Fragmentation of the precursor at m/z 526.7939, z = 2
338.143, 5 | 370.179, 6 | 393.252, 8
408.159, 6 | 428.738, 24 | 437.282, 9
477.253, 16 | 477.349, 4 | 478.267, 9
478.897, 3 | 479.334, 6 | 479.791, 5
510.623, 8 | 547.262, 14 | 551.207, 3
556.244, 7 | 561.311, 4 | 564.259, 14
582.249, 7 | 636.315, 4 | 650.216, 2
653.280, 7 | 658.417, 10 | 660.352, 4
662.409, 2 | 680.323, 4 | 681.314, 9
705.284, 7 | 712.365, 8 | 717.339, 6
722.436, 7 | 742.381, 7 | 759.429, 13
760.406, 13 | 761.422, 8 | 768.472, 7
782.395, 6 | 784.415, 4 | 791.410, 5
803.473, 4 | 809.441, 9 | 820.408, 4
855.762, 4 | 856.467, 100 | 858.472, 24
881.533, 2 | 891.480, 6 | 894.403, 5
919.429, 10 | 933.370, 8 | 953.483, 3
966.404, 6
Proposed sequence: VPPVLWADR - 0.98
Mods: none | Molecular formula: C50H77N13O12 | Calculated mass: 1051.5815 Da | Mass error: -7.8 ppm | Intensity explained: 36% | Protein's organism: Mus musculus | Precursor neutral mass: 1051.573 Da
Fragment ions: 393.252: b4; 428.738: y7^2; 547.262: y4; 660.352: y5; 742.381: y6-NH3; 759.429: y6; 856.467: y7

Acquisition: Sample source (organism): Mus musculus. Conditions of this sample: material: sperm from caudal epididymis; time: 8 weeks old; multiplexed genotypes: Tmem232 knockout and wild type. Digestion was done with trypsin. Instrument of acquisition: timsTOF Pro. The software merged each recognised isotope cluster into one peak at charge 1.